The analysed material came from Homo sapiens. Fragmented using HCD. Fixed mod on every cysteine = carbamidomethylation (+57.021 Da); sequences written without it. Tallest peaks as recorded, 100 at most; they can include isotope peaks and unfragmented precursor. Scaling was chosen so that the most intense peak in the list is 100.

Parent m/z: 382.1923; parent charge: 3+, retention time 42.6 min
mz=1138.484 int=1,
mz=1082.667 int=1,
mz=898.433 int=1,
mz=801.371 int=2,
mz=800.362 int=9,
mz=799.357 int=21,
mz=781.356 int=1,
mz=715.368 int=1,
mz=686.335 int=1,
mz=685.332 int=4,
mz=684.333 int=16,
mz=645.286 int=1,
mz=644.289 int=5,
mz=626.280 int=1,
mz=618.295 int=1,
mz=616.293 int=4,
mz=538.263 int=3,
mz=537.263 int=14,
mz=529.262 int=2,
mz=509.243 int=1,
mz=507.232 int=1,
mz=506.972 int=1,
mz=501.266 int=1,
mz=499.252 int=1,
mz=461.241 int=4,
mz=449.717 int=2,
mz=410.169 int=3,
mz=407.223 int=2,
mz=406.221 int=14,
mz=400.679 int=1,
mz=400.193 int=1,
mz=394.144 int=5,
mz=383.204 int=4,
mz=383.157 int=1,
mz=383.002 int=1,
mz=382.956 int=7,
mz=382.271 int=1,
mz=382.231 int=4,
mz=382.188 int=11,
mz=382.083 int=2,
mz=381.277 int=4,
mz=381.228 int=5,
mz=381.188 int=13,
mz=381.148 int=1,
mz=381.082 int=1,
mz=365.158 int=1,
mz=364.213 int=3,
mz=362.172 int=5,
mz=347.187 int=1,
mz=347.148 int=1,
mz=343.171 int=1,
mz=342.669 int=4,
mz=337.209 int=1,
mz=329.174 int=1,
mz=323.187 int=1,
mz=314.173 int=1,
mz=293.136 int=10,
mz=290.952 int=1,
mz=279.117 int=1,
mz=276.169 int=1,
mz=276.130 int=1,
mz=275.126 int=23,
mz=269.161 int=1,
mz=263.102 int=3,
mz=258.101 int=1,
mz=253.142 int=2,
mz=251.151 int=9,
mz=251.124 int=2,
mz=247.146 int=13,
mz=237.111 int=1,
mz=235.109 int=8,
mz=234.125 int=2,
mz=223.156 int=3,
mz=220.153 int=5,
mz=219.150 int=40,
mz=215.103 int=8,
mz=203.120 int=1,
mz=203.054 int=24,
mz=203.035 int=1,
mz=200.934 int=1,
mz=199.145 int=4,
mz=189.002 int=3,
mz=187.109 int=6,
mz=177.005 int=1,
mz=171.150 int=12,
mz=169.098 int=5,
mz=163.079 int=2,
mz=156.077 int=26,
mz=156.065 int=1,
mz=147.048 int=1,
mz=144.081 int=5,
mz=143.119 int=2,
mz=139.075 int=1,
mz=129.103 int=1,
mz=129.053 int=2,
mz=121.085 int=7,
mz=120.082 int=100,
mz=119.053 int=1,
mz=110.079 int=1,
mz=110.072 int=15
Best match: FVVDFMLHH, confident
Formula: C55H77N13O12S | Monoisotopic mass: 1143.5535 Da | Intensity explained: 73% | Cleavages seen: 8 of 8 | Protein: Bcl-2 homologous antagonist/killer (BAK1, Q16611) | Taxon: Homo sapiens | Precursor neutral mass: 1143.555 Da
Fragment assignments: 110.072: H immonium, 120.082: F immonium, 121.085: F immonium isotope, 156.077: y1, 171.150: int VV-CO, 187.109: int VD-CO, 199.145: int VV, 215.103: int VD, 219.150: a2, 220.153: a2 isotope, 223.156: int LH-CO, 235.109: int DF-CO, 247.146: b2, 251.124: int FM-CO, 251.151: int LH, 263.102: int DF, 275.126: y2-H2O, 276.130: y2-H2O isotope, 279.117: int FM, 293.136: y2, 314.173: int VVD, 342.669: y5²⁺, 343.171: y5²⁺ isotope, 362.172: int VDF, 394.144: int DFM, 406.221: y3, 407.223: y3 isotope, 449.717: y7²⁺, 461.241: b4, 499.252: y8²⁺, 507.232: int DFML, 529.262: int FMLH, 537.263: y4, 538.263: y4 isotope, 684.333: y5, 685.332: y5 isotope, 686.335: y5 2nd isotope, 781.356: y6-H2O, 799.357: y6, 800.362: y6 isotope, 801.371: y6 2nd isotope, 898.433: y7